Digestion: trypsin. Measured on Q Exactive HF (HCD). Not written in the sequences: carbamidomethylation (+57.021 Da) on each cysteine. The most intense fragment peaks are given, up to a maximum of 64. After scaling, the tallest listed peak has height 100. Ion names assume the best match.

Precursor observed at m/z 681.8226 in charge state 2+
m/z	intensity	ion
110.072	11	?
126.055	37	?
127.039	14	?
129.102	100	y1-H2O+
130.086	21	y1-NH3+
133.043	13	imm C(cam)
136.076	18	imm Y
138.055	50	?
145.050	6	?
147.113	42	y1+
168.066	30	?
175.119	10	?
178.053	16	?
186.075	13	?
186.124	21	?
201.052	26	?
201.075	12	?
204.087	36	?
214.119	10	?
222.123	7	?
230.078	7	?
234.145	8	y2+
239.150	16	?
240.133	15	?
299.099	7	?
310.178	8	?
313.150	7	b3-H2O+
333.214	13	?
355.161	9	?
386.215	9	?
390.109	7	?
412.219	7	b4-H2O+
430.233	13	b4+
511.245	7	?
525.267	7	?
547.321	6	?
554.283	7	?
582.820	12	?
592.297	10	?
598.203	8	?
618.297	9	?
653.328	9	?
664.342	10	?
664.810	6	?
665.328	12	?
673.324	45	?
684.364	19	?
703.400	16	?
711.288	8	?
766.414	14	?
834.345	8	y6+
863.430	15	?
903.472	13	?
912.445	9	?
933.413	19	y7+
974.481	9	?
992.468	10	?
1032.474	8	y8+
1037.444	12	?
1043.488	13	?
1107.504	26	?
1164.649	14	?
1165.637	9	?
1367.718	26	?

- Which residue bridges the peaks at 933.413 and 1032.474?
  The difference is 99.061, which corresponds to valine (V), residue mass 99.068.

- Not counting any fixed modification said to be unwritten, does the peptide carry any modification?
  Negative.

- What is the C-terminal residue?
  Lysine (K)

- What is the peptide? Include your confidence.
  - SDKVVCYYNSK - firm, 99%

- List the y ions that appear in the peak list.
  y1, y2, y6, y7 and y8.